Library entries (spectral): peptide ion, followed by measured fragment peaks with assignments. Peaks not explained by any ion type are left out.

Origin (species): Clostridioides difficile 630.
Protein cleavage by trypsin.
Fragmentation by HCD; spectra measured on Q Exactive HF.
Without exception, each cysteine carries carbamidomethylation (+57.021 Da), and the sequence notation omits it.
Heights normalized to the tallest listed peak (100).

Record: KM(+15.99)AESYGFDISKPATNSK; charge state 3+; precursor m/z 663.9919
mass_to_charge: 120.081 relInt: 35.94 ion: F immonium / mass_to_charge: 129.102 relInt: 86.18 ion: y1-H2O / mass_to_charge: 130.087 relInt: 7.19 ion: y1-NH3 / mass_to_charge: 136.076 relInt: 16.63 ion: Y immonium /
mass_to_charge: 147.113 relInt: 9.57 ion: y1 / mass_to_charge: 201.124 relInt: 5.56 ion: internal IS / mass_to_charge: 212.140 relInt: 9.45 ion: b2-CH4SO / mass_to_charge: 216.134 relInt: 24.58 ion: y2-H2O /
mass_to_charge: 219.081 relInt: 4.99 ion: internal M(+15.99)A / mass_to_charge: 234.146 relInt: 7.84 ion: y2 / mass_to_charge: 263.103 relInt: 5.64 ion: internal FD / mass_to_charge: 320.124 relInt: 7.08 ion: internal GFD /
mass_to_charge: 348.124 relInt: 5.17 ion: internal M(+15.99)AE / mass_to_charge: 348.189 relInt: 5.80 ion: y3 / mass_to_charge: 384.189 relInt: 4.57 ion: internal PATN / mass_to_charge: 444.245 relInt: 6.76 ion: internal DISK /
mass_to_charge: 449.236 relInt: 10.76 ion: y4 / mass_to_charge: 471.221 relInt: 5.23 ion: internal PATNS / mass_to_charge: 473.273 relInt: 4.60 ion: y9++ / mass_to_charge: 520.272 relInt: 5.61 ion: y5 /
mass_to_charge: 563.248 relInt: 6.52 ion: b5 / mass_to_charge: 599.315 relInt: 10.70 ion: y6-H2O / mass_to_charge: 600.304 relInt: 9.98 ion: y6-NH3 / mass_to_charge: 617.326 relInt: 100.00 ion: y6 /
mass_to_charge: 726.318 relInt: 6.06 ion: b6 / mass_to_charge: 745.423 relInt: 13.55 ion: y7 / mass_to_charge: 783.332 relInt: 13.62 ion: b7 / mass_to_charge: 832.453 relInt: 33.76 ion: y8 /
mass_to_charge: 857.916 relInt: 4.94 ion: y16++ / mass_to_charge: 945.538 relInt: 6.53 ion: y9 / mass_to_charge: 981.434 relInt: 14.11 ion: b9-CH4SO / mass_to_charge: 1045.429 relInt: 21.00 ion: b9 /
mass_to_charge: 1060.569 relInt: 9.78 ion: y10 / mass_to_charge: 1158.515 relInt: 5.22 ion: b10 / mass_to_charge: 1264.646 relInt: 7.01 ion: y12
Confidence in the match: confident, 99%

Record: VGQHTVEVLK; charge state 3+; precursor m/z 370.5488
mass_to_charge: 110.072 relInt: 83.73 ion: H immonium / mass_to_charge: 129.102 relInt: 93.44 ion: a2 / mass_to_charge: 130.086 relInt: 70.97 ion: y1-NH3 / mass_to_charge: 147.113 relInt: 100.00 ion: y1 /
mass_to_charge: 157.097 relInt: 12.22 ion: b2 / mass_to_charge: 173.129 relInt: 12.66 ion: internal TV-CO / mass_to_charge: 186.088 relInt: 22.91 ion: internal GQ / mass_to_charge: 201.123 relInt: 14.78 ion: internal TV /
mass_to_charge: 239.114 relInt: 15.67 ion: internal HT / mass_to_charge: 260.197 relInt: 47.24 ion: y2 / mass_to_charge: 323.147 relInt: 21.15 ion: internal GQH / mass_to_charge: 330.166 relInt: 17.65 ion: internal TVE /
mass_to_charge: 359.267 relInt: 21.70 ion: y3 / mass_to_charge: 404.241 relInt: 35.45 ion: y7-H2O++ / mass_to_charge: 413.245 relInt: 56.08 ion: y7++ / mass_to_charge: 424.192 relInt: 13.06 ion: internal GQHT /
mass_to_charge: 429.234 relInt: 11.71 ion: internal TVEV / mass_to_charge: 467.224 relInt: 11.83 ion: internal HTVE / mass_to_charge: 468.765 relInt: 14.91 ion: y8-NH3++ / mass_to_charge: 496.781 relInt: 14.41 ion: y9-H2O++ /
mass_to_charge: 497.277 relInt: 12.85 ion: y9-NH3++ / mass_to_charge: 505.252 relInt: 14.48 ion: b5-H2O / mass_to_charge: 505.785 relInt: 33.45 ion: y9++ / mass_to_charge: 587.377 relInt: 18.00 ion: y5 /
mass_to_charge: 688.426 relInt: 50.36 ion: y6 / mass_to_charge: 733.361 relInt: 25.75 ion: b7-H2O / mass_to_charge: 751.370 relInt: 38.43 ion: b7 / mass_to_charge: 807.472 relInt: 16.85 ion: y7-H2O /
mass_to_charge: 825.483 relInt: 41.51 ion: y7
Confidence in the match: probable, 95%